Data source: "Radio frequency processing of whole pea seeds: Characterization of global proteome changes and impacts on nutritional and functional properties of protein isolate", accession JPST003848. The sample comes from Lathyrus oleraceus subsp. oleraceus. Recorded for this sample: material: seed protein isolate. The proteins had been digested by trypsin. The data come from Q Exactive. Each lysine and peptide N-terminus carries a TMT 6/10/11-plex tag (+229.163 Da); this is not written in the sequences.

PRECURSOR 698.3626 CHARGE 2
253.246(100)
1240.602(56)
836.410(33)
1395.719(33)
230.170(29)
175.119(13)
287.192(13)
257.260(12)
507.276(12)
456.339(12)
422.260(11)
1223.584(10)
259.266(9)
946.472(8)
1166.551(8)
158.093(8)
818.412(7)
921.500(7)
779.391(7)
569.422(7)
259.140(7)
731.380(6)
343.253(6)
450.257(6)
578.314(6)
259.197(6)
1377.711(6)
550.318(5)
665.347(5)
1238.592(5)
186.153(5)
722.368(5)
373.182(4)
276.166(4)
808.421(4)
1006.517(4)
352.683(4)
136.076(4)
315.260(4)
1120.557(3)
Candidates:
1) GYGASGGGIGNTR (almost certain, 99%)
Modified residues: only the fixed ones
Chemical formula: C55[13C]4H95N18[15N]O20
Precursor mass error: +0.1 ppm
Matched intensity: 49%
Source protein: Dehydrin (KIW84_011009, A0A9D4YMF5)
Organism: Pisum sativum
Observed mass: 1394.711 Da
Cleavage: one end was not made by the enzyme
Order not shown by the fragments: I9-G10
Ions assigned:
136.076: immonium Y
158.093: y(1)-17
175.119: y(1)
230.170: tag ion
259.140: y(2)-17
259.197: a(1)
276.166: y(2)
287.192: b(1)
373.182: y(3)-17
422.260: a(2)
450.257: b(2)
507.276: b(3)
550.318: a(4)
578.314: b(4)
665.347: b(5)
722.368: b(6)
731.380: y(8)
779.391: b(7)
808.421: a(8)
818.412: y(9)
836.410: b(8)
946.472: y(11)
1006.517: b(10)
1120.557: b(11)
1395.719: precursor